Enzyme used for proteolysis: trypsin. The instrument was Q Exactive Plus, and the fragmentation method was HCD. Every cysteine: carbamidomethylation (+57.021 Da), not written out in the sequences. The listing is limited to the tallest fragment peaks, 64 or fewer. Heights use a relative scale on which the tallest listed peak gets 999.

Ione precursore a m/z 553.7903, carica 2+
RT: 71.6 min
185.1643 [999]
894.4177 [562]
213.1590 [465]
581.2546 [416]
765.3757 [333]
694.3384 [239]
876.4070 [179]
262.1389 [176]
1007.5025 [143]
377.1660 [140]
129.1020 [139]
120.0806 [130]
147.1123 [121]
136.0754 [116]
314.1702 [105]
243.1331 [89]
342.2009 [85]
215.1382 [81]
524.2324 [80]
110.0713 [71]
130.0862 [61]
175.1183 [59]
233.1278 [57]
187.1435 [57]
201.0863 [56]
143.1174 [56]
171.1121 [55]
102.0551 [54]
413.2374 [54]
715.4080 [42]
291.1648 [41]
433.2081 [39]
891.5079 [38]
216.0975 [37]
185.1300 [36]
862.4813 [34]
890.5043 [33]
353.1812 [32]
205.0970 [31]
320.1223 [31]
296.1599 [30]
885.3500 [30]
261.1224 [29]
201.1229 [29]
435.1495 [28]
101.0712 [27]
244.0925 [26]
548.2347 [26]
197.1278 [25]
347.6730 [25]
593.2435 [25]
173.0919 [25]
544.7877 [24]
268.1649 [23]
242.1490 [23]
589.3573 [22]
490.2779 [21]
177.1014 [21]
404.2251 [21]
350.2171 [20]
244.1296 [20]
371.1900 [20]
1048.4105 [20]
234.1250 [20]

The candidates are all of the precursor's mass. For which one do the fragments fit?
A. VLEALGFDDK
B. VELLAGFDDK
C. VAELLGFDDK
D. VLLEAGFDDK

A.

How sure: 0.99
Peak annotations:
mz,ion
102.0551,immonium E
120.0806,immonium F
129.1020,y1-18
130.0862,y1-17
143.1174,internal LG-28
147.1123,y1
171.1121,internal LG
173.0919,internal EA-28
177.1014,internal GF-28
185.1300,internal AL
185.1643,a2
201.0863,internal EA
205.0970,internal GF
213.1590,b2
215.1382,internal LE-28
242.1490,internal ALG
243.1331,internal LE
244.1296,y2-18
262.1389,y2
296.1599,internal LEA-18
314.1702,internal LEA
320.1223,internal GFD
342.2009,b3
347.6730,y6^2+
371.1900,internal EALG
377.1660,y3
413.2374,b4
433.2081,internal LGFD
435.1495,internal GFDD
524.2324,y4
544.7877,prec-18^2+
581.2546,y5
694.3384,y6
765.3757,y7
876.4070,y8-18
894.4177,y8
1007.5025,y9